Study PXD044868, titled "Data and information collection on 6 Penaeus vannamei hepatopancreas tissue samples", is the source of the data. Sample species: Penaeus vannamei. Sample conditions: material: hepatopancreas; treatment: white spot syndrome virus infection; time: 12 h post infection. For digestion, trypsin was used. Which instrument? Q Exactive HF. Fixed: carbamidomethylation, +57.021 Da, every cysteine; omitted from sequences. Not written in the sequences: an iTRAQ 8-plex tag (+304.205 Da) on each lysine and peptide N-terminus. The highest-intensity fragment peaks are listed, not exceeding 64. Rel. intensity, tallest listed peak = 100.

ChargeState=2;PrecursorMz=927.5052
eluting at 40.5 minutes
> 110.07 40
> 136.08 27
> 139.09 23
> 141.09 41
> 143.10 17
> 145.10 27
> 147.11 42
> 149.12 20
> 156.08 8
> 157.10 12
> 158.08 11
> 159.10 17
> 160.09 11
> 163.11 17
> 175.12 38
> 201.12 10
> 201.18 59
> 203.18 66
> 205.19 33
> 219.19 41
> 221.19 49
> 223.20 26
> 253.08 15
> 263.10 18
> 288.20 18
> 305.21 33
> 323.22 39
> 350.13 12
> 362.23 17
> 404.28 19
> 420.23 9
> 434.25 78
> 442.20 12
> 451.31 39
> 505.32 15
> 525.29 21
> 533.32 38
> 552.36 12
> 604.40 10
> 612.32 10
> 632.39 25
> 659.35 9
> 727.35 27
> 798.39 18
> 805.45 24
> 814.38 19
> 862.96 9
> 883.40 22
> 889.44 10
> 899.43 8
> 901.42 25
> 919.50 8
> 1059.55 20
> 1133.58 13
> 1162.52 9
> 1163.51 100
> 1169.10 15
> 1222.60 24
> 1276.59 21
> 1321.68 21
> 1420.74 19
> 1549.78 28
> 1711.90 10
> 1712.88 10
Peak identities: Y immonium = 136.08, y1 = 175.12, y2 = 288.20, b1 = 434.25, a2 = 505.32, b2 = 533.32, a3 = 604.40, b3 = 632.39, y5 = 659.35, y7 = 889.44, y9 = 1059.55, y10 = 1222.60, y11 = 1321.68, y12 = 1420.74, b11-NH3 = 1549.78
Ranking:
* EVVYGITENQELR (prob. 90%)
Molecular formula: C74[13C]7H132N21[15N]O27
Calculated mass: 1852.9837 Da
Precursor mass error: +6.5 ppm
Backbone bonds with an ion: 8 of 12
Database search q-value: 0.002
Protein match: All-trans-retinol 13,14-reductase (C7M84_025350, A0A3R7MH19)
Measured neutral mass: 1852.996 Da
Stretches of unproven order: G5-I6, T7-E8, N9-E11